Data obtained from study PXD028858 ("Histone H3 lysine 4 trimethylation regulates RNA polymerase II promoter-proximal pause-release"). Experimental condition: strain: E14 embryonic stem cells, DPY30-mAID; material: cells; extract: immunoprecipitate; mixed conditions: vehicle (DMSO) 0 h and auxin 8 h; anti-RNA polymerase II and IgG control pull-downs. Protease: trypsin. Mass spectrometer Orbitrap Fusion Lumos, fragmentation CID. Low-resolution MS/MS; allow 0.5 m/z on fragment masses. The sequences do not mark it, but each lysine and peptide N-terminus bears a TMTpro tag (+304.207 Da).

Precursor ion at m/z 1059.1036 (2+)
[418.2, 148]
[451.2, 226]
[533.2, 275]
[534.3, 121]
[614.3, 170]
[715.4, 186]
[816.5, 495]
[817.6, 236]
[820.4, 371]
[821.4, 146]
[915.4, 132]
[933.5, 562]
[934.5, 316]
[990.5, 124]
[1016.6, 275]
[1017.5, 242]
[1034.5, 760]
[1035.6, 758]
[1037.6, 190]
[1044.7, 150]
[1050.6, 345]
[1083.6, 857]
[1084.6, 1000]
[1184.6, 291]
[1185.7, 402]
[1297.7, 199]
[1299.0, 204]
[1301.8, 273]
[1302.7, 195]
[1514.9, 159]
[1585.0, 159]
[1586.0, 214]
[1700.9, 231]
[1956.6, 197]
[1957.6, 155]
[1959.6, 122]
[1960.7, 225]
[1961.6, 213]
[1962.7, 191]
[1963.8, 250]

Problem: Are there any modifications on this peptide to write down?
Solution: Modifications to report: none.

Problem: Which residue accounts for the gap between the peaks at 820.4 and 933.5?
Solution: A residue mass of 113.1, that of leucine or isoleucine (L/I), matches the observed gap of 113.1.

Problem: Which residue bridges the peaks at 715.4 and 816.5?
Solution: The distance between the peaks is 101.1, which fits the residue mass of threonine (T), 101.0.

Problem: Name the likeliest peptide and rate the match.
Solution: IDASELTPAVTTYK - firm

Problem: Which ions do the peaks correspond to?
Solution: 451.2: y1 | 614.3: y2 | 715.4: y3 | 816.5: y4 | 1083.6: y7 | 1184.6: y8 | 1297.7: y9 | 1585.0: y12 | 418.2: b1 | 533.2: b2 | 820.4: b5 | 933.5: b6 | 1034.5: b7 | 1301.8: b10 | 1016.6: b7-H2O | 915.4: b6-H2O or y5 | 534.3: b2 13C | 817.6: y4 13C | 821.4: b5 13C | 934.5: b6 13C | 1302.7: b10 13C

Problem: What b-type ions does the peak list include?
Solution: b1, b2, b5, b6, b7 and b10.

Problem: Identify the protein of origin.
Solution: Immunoglobulin G-binding protein G (spg, P06654, Streptococcus sp.), residues 287 to 300.